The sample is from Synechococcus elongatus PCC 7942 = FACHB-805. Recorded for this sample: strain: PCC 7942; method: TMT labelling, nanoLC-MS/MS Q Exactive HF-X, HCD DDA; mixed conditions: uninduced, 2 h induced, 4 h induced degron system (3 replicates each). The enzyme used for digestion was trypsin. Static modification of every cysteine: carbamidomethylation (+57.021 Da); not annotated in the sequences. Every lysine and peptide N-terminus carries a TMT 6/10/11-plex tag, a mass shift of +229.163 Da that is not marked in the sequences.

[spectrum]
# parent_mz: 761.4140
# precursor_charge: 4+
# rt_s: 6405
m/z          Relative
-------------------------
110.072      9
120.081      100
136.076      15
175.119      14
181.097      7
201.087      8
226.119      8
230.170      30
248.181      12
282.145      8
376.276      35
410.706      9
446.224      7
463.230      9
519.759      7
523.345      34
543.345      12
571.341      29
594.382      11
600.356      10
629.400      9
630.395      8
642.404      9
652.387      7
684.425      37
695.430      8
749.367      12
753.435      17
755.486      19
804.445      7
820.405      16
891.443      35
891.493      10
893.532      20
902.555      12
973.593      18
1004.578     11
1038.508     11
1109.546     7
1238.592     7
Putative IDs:
1) QDFEAAFAEVDVLVSPTTPTTAFK [0.90]
Bonds covered: 11 of 23
Residues whose order the peaks leave open: Q1-E4, V10-T18, P19-T20
Peaks accounted for: {"immonium F": 120.081, "internal EA": 201.087, "tag ion": 230.170, "y1": 376.276, "y2": 523.345, "y3": 594.382, "y4": 695.430, "b4": 749.367, "b5": 820.405, "b6": 891.443, "y6": 893.532, "b7": 1038.508, "b8": 1109.546, "b9": 1238.592}